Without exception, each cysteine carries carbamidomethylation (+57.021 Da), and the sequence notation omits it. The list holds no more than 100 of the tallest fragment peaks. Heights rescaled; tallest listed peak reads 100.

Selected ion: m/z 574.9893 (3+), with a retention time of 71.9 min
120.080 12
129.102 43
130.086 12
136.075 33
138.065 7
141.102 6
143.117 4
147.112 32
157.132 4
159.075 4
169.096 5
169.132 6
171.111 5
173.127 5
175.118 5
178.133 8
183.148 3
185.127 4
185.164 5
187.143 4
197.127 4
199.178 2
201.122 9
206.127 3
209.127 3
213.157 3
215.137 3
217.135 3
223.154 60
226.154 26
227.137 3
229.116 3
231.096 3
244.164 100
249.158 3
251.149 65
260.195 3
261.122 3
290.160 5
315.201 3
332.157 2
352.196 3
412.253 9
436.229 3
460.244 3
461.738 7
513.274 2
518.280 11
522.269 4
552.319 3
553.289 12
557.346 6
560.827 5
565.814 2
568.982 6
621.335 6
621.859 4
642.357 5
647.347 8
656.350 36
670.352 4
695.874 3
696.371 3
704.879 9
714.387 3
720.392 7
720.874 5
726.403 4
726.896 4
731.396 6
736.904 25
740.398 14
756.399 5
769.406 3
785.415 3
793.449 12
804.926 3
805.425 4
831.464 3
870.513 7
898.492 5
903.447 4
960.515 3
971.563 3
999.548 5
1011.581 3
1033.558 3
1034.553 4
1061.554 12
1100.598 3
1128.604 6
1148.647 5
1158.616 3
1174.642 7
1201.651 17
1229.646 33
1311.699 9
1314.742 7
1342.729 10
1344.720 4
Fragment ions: 129.102 = y1-H2O | 130.086 = y1-NH3 | 136.075 = imm(Y) | 141.102 = internal PA-CO | 147.112 = y1 | 169.096 = internal PA | 187.143 = internal LT-CO | 197.127 = internal LT-H2O | 215.137 = internal LT | 223.154 = a2 | 226.154 = y2-H2O | 227.137 = y2-NH3 | 231.096 = internal TE | 244.164 = y2 | 251.149 = b2 | 261.122 = internal YP | 315.201 = y3 | 332.157 = internal YPA | 352.196 = b3 | 412.253 = y4 | 461.738 = b8++ | 518.280 = b9++ | 565.814 = b10-H2O++ | 568.982 = precursor-H2O+++ | 621.859 = y11++ | 647.347 = b11-H2O++ | 656.350 = b11++ | 695.874 = b12-H2O++ | 696.371 = b12-NH3++ | 704.879 = b12++ | 731.396 = b13-H2O++ | 736.904 = y13++ | 740.398 = b13++ | 793.449 = y14++ | 1311.699 = b11
Peptide: HLTEQ[Deamidated]GVRLLYPAPK - near certain
Modifications: deamidation on Q5 | Intensity explained: 62% | Bonds covered: 10 of 14 | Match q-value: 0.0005 | Measured neutral mass: 1721.946 Da

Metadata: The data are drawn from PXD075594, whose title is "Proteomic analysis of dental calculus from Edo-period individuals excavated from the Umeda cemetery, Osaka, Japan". Recorded for this sample: organism: Homo sapiens; material: dental calculus (archaeological). Proteins were proteolysed with trypsin. Fragment spectra were generated by HCD and measured on Q Exactive Plus.